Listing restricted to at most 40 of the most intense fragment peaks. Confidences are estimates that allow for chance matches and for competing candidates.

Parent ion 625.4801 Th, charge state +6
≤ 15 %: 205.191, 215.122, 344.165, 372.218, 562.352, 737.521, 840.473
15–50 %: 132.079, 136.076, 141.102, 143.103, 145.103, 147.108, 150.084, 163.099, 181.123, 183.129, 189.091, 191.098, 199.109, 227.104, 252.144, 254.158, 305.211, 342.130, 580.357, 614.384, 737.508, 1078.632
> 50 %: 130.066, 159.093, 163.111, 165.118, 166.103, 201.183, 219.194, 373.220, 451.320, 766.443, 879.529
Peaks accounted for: y1 +K(itraq8) (451.320) | y2 +Y (614.384) | y3 2+ +E (372.218) | y4 +P (840.473) | b1 +(itraq8)-K(itraq8) (737.508) | b4 +PED (1078.632) | internal PED (342.130) | immonium Y (136.076) | immonium W (159.093) | tag ion (305.211)
Sequence: (itraq8)-K(itraq8)PEDWDDEEDGEWTAPTIANPEYK(itraq8) (prob. 0.90)
Mods: an iTRAQ 8-plex tag on the N-terminus, an iTRAQ 8-plex tag on K1 and an iTRAQ 8-plex tag on K24; Molecular formula: C146[13C]21H247N38[15N]3O56; Monoisotopic mass: 3746.8356 Da; Backbone bonds with an ion: 6 of 23; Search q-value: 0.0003; Neutral mass: 3746.837 Da; Order not shown by the fragments: P2-D4, W5-N20

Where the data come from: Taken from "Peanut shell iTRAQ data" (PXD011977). Sample: Arachis hypogaea. The sample: run type: fraction series; material: shell; extract: high-pH reversed-phase peptide fraction; itraq channels: mixed treatment conditions. Cleaved with trypsin. Spectra were acquired on TripleTOF 5600.